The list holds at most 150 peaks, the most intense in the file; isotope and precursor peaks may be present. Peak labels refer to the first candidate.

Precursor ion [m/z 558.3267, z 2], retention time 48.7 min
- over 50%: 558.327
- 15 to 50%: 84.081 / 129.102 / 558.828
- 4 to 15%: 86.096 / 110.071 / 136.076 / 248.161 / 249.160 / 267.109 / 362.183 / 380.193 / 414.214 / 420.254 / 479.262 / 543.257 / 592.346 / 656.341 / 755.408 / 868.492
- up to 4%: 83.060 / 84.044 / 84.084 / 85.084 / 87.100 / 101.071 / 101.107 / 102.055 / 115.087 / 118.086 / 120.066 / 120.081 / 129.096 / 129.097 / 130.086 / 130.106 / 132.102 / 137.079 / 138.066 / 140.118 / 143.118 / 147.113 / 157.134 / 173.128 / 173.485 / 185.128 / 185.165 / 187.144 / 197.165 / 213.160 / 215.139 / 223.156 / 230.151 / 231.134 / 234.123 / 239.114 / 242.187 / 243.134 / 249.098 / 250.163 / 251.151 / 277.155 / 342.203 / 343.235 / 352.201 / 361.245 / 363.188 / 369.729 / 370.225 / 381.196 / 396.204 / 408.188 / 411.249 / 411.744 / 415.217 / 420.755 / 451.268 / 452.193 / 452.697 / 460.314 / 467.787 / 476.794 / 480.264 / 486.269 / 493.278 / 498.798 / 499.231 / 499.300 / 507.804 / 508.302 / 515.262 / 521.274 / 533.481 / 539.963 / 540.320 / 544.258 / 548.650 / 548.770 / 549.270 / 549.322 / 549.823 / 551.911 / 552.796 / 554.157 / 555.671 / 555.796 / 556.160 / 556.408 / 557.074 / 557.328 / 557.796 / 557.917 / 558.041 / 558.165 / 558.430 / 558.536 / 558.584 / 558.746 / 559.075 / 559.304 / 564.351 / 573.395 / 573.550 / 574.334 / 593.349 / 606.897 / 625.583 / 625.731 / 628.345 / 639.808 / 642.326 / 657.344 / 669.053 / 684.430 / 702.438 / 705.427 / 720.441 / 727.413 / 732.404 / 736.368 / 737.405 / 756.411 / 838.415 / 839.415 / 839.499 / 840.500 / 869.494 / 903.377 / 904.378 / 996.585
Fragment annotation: parent++ at 558.327, imm(K-NH3) at 84.081, imm(H) at 110.071, imm(L/I) at 86.096, b6 at 755.408, imm(Y) at 136.076, b5 at 656.341, internal-HE at 267.109, b7 at 868.492, b3 at 414.214, b4 at 543.257, y7++ at 420.254, internal-LHE at 380.193, internal-HELV at 479.262, a2 at 249.160, y2 at 248.161, internal-LHE-H2O at 362.183, y7 at 839.499, parent-H2O++ at 549.322, b6 isotope at 756.411, b8++ at 498.798, b7 isotope at 869.494, internal-IK at 242.187, a7 at 840.500, internal-EL at 243.134, internal-LH at 251.151, y7-H2O++ at 411.249, internal-LV-CO at 185.165, b8++ isotope at 499.300, y1 at 120.066, y6 at 702.438, y7++ isotope at 420.755, b5 isotope at 657.344, internal-HE-CO at 239.114, internal-LHEL at 493.278, a5 at 628.345, parent-H2O++ isotope at 549.823, y1-H2O at 102.055, internal-ELV at 342.203, b3-H2O at 396.204, b2 at 277.155, a6 at 727.413, y3 at 361.245, internal-HE-H2O at 249.098, b4 isotope at 544.258, internal-LV at 213.160, imm(E-H2O) at 84.044, y2-NH3 at 231.134, y8++ at 476.794, b3 isotope at 415.217, a4 at 515.262, y2-H2O at 230.151, y6-H2O at 684.430, imm(K-NH3) isotope at 85.084, internal-LHE isotope at 381.196, imm(L/I) isotope at 87.100, internal-LH-CO at 223.156, internal-HELV isotope at 480.264, y5 at 573.395, internal-EL-CO at 215.139, imm(K) at 101.107, imm(Y) isotope at 137.079, b8 at 996.585, y3-H2O at 343.235, y4 at 460.314, internal-LHE-H2O isotope at 363.188, y7-NH3++ at 411.744, a2 isotope at 250.163, b6-H2O at 737.405, y8-H2O++ at 467.787
Proposed peptides:
1. YLHELVIKT - 0.99
PTMs: none | Elemental formula: C53H86N12O14 | Precursor neutral mass: 1114.639 Da | Residues the ladder does not order: none

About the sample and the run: Taxon: Homo sapiens. The sample: run type: fraction series; strain: SK-N-MC expressing HLA-A*02:01; material: cells; health: Ewing sarcoma; treatment: interferon gamma; dose: 100 IU/mL; time: 24 h; extract: HLA class I peptides (bb7.2 immunoprecipitation); fraction: 9. Enzyme field: none; sample not digested. Data were collected with HCD fragmentation on Orbitrap Fusion.